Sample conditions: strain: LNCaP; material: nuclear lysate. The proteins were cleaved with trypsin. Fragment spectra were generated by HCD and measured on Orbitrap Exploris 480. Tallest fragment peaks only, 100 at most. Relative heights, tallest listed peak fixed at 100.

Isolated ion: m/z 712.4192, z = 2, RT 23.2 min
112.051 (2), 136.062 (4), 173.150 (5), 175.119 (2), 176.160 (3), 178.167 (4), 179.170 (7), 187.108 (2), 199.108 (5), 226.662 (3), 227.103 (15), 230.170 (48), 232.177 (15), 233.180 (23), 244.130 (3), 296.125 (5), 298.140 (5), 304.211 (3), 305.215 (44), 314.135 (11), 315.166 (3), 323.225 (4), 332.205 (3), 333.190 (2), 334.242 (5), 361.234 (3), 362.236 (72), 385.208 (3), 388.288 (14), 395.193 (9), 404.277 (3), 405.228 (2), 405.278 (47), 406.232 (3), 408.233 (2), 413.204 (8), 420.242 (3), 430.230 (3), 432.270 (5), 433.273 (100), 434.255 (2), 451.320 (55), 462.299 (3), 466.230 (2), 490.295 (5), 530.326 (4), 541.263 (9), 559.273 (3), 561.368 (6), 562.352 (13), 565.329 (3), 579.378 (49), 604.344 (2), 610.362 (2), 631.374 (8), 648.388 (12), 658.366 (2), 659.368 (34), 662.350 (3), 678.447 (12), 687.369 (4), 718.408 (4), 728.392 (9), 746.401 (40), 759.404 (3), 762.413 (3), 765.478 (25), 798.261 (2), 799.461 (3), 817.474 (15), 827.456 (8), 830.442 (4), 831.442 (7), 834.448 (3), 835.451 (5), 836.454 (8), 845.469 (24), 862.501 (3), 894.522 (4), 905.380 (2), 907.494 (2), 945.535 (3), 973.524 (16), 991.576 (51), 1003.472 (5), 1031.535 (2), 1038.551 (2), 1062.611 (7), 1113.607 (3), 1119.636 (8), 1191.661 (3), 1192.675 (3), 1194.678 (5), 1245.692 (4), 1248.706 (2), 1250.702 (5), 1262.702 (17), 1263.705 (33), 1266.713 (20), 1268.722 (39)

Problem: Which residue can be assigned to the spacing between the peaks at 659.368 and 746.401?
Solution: Difference 87.033, in line with serine (S) (residue mass 87.032).

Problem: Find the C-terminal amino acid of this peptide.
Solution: It is lysine (K).

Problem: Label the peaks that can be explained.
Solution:
y1+	451.320
y2+	579.378
y3+	678.447
y4+	765.478
y5+	894.522
y6+	991.576
y7+	1062.611
b1+	362.236
b2+	433.273
b3+	530.326
b4+	659.368
b5+	746.401
b6+	845.469
b7+	973.524
y2-H2O+	561.368
y2-NH3+	562.352
b5-H2O+	728.392
b6-H2O+	827.456
a1+	334.242
a2+	405.278
a4+	631.374
a5+	718.408
a6+	817.474
a7+	945.535
internal SV	187.108
internal PE-CO	199.108
internal PE	227.103
internal PES-H2O	296.125
internal APE	298.140
internal PES	314.135
internal SVQ	315.166
internal PESV	413.204
internal PESVQ	541.263
tag ion	305.215

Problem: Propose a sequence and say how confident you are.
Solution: [TMTpro]-GAPESVQK[TMTpro] [secure, 99%]

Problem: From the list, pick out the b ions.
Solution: b1, b2, b3, b4, b5, b6 and b7.